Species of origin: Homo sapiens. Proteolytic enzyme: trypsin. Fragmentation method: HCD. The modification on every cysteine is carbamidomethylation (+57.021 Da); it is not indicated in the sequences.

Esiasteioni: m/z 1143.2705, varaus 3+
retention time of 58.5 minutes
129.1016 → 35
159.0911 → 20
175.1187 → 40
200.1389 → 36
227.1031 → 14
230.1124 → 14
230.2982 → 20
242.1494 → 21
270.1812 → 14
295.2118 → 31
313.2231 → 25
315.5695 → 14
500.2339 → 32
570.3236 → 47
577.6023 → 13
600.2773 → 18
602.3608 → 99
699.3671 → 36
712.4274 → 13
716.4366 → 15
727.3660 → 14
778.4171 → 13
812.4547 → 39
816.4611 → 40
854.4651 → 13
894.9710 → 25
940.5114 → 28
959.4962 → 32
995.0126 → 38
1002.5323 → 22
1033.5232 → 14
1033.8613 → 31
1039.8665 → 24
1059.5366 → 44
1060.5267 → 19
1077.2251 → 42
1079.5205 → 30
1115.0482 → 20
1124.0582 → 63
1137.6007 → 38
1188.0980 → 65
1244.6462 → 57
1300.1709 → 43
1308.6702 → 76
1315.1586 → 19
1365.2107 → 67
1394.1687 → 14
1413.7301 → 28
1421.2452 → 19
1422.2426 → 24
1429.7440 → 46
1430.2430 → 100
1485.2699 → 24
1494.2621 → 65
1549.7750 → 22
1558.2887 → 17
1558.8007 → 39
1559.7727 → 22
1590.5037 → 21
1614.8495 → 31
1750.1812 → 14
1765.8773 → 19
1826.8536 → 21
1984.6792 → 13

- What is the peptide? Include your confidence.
  AKLQEEIQLKEEAENNLAAFRADVDAATLAR
Confidence: near certain, 99%
Runners-up: -

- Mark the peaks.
  y26++ M+1 at 1430.2430; y6 at 602.3608; y24++ at 1308.6702; y25++ at 1365.2107; y22++ at 1188.0980; y27++ at 1494.2621; y21++ at 1124.0582; y23++ at 1244.6462; b5 at 570.3236; y26++ at 1429.7440; y20++ at 1059.5366; y24-NH3++ at 1300.1709; y8 at 816.4611; y1 at 175.1187; y28++ M+1 at 1558.8007; b7 at 812.4547; parent-NH3+++ at 1137.6007; y19++ at 995.0126; b2 at 200.1389; b6 at 699.3671; int. LQEE at 500.2339; y18++ at 959.4962; b3-H2O at 295.2118; y29++ at 1614.8495; b8 at 940.5114; b25++ at 1413.7301; y17++ at 894.9710; b3 at 313.2231; y27-H2O++ at 1485.2699; y28-NH3++ at 1549.7750; y10 at 1002.5323; int. LQ at 242.1494; y21-H2O++ at 1115.0482; y26-NH3++ at 1421.2452; y28++ at 1558.2887